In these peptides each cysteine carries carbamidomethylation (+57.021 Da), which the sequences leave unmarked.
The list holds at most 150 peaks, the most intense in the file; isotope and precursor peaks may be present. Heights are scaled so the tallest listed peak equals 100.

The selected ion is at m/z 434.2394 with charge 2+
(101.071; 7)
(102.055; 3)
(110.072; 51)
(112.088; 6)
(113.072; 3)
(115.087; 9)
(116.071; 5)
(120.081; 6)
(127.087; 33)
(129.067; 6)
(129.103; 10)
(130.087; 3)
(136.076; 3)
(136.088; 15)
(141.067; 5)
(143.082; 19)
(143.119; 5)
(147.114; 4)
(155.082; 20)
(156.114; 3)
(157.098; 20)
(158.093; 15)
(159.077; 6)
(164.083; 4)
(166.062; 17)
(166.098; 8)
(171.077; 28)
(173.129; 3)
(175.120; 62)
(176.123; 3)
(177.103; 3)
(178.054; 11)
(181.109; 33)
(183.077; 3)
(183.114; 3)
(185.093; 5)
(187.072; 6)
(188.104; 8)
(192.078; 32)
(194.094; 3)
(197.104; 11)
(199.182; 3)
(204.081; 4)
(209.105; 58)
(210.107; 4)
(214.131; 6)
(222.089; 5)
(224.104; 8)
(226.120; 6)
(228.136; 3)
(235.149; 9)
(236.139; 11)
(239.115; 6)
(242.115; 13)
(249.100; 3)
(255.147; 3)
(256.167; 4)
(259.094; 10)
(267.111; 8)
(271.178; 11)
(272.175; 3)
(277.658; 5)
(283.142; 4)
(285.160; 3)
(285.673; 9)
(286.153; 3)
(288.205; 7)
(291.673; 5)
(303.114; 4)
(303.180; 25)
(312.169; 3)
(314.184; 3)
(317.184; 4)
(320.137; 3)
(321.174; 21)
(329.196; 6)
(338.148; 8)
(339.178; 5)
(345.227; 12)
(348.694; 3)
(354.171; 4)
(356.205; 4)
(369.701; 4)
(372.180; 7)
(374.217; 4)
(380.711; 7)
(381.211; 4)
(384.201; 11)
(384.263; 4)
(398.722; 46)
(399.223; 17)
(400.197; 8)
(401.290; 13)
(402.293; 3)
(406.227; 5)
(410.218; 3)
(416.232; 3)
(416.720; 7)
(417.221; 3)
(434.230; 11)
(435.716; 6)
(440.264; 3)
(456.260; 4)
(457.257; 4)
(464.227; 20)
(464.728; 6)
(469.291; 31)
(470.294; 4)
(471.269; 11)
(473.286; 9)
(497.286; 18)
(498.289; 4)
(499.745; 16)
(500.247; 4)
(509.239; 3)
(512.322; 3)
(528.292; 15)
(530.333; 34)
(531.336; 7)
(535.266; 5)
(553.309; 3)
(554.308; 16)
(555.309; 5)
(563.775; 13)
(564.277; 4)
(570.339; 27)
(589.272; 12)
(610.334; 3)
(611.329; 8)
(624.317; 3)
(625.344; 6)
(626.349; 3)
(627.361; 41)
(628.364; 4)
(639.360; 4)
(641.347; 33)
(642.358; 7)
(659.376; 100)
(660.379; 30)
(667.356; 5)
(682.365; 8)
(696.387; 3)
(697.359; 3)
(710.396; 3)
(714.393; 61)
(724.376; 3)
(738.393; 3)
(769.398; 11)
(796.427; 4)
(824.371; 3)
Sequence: AHEELLR - 0.99
Chemical formula: C37H62N12O12
Monoisotopic mass: 866.4610 Da
Share of listed intensity explained: 33%
Cleavages seen: 6 of 6
Protein: Microfibrillar-associated protein 2 (MFAP2, P55001)
Species: Homo sapiens
Observed mass: 866.464 Da
Cleavage: one end was not made by the enzyme
Peak annotations:
- y1, 175.12
- y2, 288.21
- y3, 401.29
- y4, 530.33
- y5, 659.38
- y6^2, 398.72
- b2, 209.11
- b3, 338.15
- y1-NH3, 158.09
- y2-NH3, 271.18
- y3-NH3, 384.26
- y4-H2O, 512.32
- b3-H2O, 320.14
- a2, 181.11
- int. EEL, 372.18
- int. HEEL, 509.24
- imm. E, 102.06
- imm. H, 110.07
- imm. R-NH3, 112.09
- y1+i, 176.12
- b2+i, 210.11
- y6^2+i, 399.22
- y3+i, 402.29
- y4+i, 531.34
- y5+i, 660.38

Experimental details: Organism(s): Homo sapiens. Recorded for this sample: material: decellularized lung tissue. For digestion, trypsin was used. Instrument used: Orbitrap Fusion Lumos. Fragmentation used: HCD.